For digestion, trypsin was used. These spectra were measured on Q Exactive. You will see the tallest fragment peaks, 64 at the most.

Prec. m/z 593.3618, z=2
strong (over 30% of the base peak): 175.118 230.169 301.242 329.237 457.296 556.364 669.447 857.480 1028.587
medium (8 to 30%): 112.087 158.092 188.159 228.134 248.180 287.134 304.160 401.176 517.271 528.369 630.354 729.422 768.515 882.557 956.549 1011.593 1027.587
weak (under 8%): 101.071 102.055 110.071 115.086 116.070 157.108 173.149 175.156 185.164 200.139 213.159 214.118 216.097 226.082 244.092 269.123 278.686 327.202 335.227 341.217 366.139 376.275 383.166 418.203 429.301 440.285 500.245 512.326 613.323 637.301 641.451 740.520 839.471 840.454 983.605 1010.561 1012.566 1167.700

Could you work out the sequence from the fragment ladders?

A neutral mass of 1184.709 Da follows from the precursor at m/z 593.3618 with charge 2+.

The y series goes from the C-terminus, and its starting value is water plus a proton (19.018):
y1 175.118: +156.100 = R
y2 304.160: +129.042 = E
y3 418.203: +114.043 = N
y4 517.271: +99.068 = V
y5 630.354: +113.083 = L/I
y6 729.422: +99.068 = V
y7 857.480: +128.058 = Q
Step from the final y ion to the whole peptide (MH+): 328.24 = V with the terminal +229.16

Series: b; read from: N-terminus; start: a proton (1.007):
b1 329.237: +328.230 = V with the terminal +229.16
b2 457.296: +128.059 = Q
b3 556.364: +99.068 = V
b4 669.447: +113.083 = L/I
b5 768.515: +99.068 = V
b6 882.557: +114.042 = N
b7 1011.593: +129.036 = E
What is left from the last b ion to MH+ less water: 156.11 = R

Match = (+229.16)-VQVLVNER, mass (calc.) = 1184.708 Da. The mass differences alone cannot distinguish L from I.

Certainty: almost certain
Matched peaks:
- 175.118: y1
- 304.160: y2
- 418.203: y3
- 517.271: y4
- 630.354: y5
- 729.422: y6
- 857.480: y7
- 329.237: b1
- 457.296: b2
- 556.364: b3
- 669.447: b4
- 768.515: b5
- 882.557: b6
- 1011.593: b7
- 157.108: y1-H2O
- 158.092: y1-NH3
- 287.134: y2-NH3
- 401.176: y3-NH3
- 500.245: y4-NH3
- 613.323: y5-NH3
- 839.471: y7-H2O
- 840.454: y7-NH3
- 301.242: a1
- 429.301: a2
- 528.369: a3
- 641.451: a4
- 740.520: a5
- 983.605: a7
- 185.164: int(VL-CO)
- 200.139: int(QV-CO)
- 213.159: int(VL)
- 214.118: int(VN)
- 216.097: int(NE-CO)
- 226.082: int(NE-H2O)
- 228.134: int(QV)
- 244.092: int(NE)
- 327.202: int(LVN)
- 341.217: int(QVL)
- 440.285: int(QVLV)
- 101.071: imm. Q
- 102.055: imm. E
- 112.087: imm. R-NH3
- 230.169: tag ion